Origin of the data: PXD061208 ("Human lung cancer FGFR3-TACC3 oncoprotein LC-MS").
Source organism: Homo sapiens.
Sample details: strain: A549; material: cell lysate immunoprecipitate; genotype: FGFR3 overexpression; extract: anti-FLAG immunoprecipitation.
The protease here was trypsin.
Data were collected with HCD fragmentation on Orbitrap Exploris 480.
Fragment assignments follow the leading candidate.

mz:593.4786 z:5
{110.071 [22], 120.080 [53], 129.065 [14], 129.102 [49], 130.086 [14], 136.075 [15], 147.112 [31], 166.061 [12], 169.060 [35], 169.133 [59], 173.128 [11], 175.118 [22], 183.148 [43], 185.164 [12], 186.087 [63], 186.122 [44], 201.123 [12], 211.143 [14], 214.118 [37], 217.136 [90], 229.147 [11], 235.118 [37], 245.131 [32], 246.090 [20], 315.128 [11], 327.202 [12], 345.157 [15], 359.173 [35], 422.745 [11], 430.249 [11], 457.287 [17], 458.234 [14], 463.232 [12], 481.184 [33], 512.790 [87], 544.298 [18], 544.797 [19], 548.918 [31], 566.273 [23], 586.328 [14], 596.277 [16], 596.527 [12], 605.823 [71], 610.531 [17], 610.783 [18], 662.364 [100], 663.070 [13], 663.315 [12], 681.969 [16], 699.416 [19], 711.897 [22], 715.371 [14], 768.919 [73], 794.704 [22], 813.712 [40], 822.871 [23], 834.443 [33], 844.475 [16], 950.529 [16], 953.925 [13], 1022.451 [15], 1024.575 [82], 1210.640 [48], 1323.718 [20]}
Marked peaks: 110.07 imm H; 120.08 imm F; 169.06 b2-NH3; 175.12 y1; 186.09 b2; 229.15 y4++; 315.13 b3; 457.29 y4; 458.23 y8++; 548.92 y14+++; 586.33 y5; 681.97 y17+++; 715.37 y6; 794.70 y21+++; 813.71 y22+++; 822.87 y14++; 953.93 y16++; 1022.45 y17++
Suggested sequence: GQEPLGPGALHFDLRDDDDAEEEGPKR, high, 90%
Modified residues: none
Chemical formula: C125H191N37O47
Precursor mass error: -4.3 ppm
Intensity explained: 24%
Backbone bonds with an ion: 12 of 26
Source protein: Ribosome quality control complex subunit TCF25 (TCF25, Q9BQ70)
Position in protein: 15-41
Taxon: Homo sapiens
Measured neutral mass: 2962.357 Da
Likely co-fragmented peptide: IMNVIGEPIDERGPIK, 3+, precursor 594.32. Ions: 147.11 y1; 245.13 b2; 359.17 b3; 699.42 y6; 1024.58 y9; 1210.64 y11; 1323.72 y12